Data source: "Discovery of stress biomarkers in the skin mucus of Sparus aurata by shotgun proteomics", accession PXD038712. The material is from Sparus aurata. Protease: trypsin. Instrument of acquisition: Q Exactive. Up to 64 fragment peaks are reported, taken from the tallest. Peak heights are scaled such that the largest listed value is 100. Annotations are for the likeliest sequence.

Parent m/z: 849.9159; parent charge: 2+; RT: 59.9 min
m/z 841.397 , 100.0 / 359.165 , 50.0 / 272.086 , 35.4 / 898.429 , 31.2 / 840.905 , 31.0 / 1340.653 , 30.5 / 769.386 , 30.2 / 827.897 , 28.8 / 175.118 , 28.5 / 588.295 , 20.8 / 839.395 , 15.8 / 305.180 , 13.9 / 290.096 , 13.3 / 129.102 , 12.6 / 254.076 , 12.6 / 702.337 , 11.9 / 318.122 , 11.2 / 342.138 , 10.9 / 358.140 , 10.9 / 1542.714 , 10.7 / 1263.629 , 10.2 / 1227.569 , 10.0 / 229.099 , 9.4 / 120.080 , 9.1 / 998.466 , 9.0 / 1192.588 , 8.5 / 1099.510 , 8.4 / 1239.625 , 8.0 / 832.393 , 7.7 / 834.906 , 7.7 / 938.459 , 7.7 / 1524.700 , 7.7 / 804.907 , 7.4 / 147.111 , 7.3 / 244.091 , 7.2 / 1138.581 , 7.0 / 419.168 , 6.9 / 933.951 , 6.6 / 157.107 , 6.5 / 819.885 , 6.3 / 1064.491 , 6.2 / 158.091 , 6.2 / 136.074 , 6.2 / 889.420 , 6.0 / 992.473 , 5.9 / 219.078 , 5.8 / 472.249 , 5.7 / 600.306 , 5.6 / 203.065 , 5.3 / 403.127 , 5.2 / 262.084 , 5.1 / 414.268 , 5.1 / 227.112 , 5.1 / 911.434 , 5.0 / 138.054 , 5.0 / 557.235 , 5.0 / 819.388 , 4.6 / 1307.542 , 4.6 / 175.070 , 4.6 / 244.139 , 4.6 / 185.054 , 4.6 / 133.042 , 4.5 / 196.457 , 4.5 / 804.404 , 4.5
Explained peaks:
175.118 → y1+ +R
911.434 → y8+
998.466 → y9+ +S
1099.510 → y10+ +T
1227.569 → y11+ +Q
1340.653 → y12+ +I
1542.714 → y14+ +SD
244.139 → b2+ +RS
359.165 → b3+ +D
472.249 → b4+ +I
600.306 → b5+ +Q
992.473 → b9+
1192.588 → b11+ +SL
1263.629 → b12+ +A
1524.700 → b14+ +TC[+57.0215]
157.107 → y1-H2O+
158.091 → y1-NH3+
318.122 → y2-NH3+
419.168 → y3-NH3+
227.112 → b2-NH3+
342.138 → b3-NH3+
840.905 → prec-H2O++
841.397 → prec-NH3++
262.084 → internal TC[+57.0215]
120.080 → imm. F
133.042 → imm. C(cam)
Top candidate: RSDIQTSGFSLATC[+57.0215]R
How sure: 99%
Mods: carbamidomethylation on C14; Molecular formula: C69H115N23O25S; Monoisotopic mass: 1697.8155 Da; Error: +1.0 ppm; Explained intensity: 50%; Cleavages seen: 11 of 14; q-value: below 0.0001; Protein match: Calpain-2 catalytic subunit (CAPN2, A0A671TE09); Residues: 561-575; Organism: Sparus aurata; Residues the ladder does not order: G8-F9, S10-L11, T13-C14
Likely co-fragmented peptide: DSSMSSSAPMEAQTTVVHNPADGTK (3+), giving y1+ 147.111, b2+ 203.065, b3+ 290.096, y3+ 305.180, y6+ 588.295, y7+ 702.337, y8+ 839.395, y9+ 938.459, y11+ 1138.581, y12+ 1239.625